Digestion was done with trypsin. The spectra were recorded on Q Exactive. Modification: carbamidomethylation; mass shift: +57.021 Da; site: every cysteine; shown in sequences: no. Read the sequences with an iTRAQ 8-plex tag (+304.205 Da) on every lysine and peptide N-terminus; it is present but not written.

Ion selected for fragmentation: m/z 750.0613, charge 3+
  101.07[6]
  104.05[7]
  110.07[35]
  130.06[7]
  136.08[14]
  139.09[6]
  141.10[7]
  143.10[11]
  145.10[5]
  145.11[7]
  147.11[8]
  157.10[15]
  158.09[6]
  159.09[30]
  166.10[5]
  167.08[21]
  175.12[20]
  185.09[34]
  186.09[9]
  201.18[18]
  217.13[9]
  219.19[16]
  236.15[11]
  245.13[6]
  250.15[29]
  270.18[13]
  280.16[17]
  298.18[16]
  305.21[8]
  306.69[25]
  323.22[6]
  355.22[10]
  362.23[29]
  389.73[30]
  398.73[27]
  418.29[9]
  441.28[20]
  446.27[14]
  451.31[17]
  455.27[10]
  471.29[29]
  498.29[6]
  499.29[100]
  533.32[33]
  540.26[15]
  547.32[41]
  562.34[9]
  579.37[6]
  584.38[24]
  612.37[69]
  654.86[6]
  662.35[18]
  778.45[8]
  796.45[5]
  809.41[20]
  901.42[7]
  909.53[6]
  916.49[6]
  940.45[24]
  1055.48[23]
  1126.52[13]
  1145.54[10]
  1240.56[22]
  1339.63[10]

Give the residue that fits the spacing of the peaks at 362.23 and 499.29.
The gap amounts to 137.06; the matching residue is histidine (H) at residue mass 137.06.

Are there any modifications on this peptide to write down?
Modifications to report: none.

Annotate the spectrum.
{"175.12": "y1", "547.32": "y5", "662.35": "y6", "809.41": "y7", "940.45": "y8", "1055.48": "y9", "1126.52": "y10", "1240.56": "y11", "1339.63": "y12", "362.23": "b1", "499.29": "b2", "250.15": "b2++", "612.37": "b3", "306.69": "b3++", "355.22": "b4++", "796.45": "b5", "398.73": "b5++", "909.53": "b6", "455.27": "b6++", "654.86": "b10++", "158.09": "y1-NH3", "778.45": "b5-H2O", "389.73": "b5-H2O++", "446.27": "b6-H2O++", "471.29": "a2", "584.38": "a3", "157.10": "PS-CO internal", "167.08": "PS-H2O internal", "185.09": "PS internal", "186.09": "NA internal", "280.16": "IPS-H2O internal", "298.18": "IPS internal", "104.05": "immonium M", "110.07": "immonium H", "305.21": "intact tag"}

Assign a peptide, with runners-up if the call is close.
{"GHIPSIVNADMFDSALTR": "almost certain"}

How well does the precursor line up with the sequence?
Calculated m/z 750.0614 implies an error of -0.2 ppm.

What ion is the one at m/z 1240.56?
The signal at m/z 1240.56 is annotated y11: the last 11 residues (NADMFDSALTR), charge 1+.

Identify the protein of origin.
Serine protease inhibitor E2 (serpine2, A0A8K1DF85), residues 162 to 179.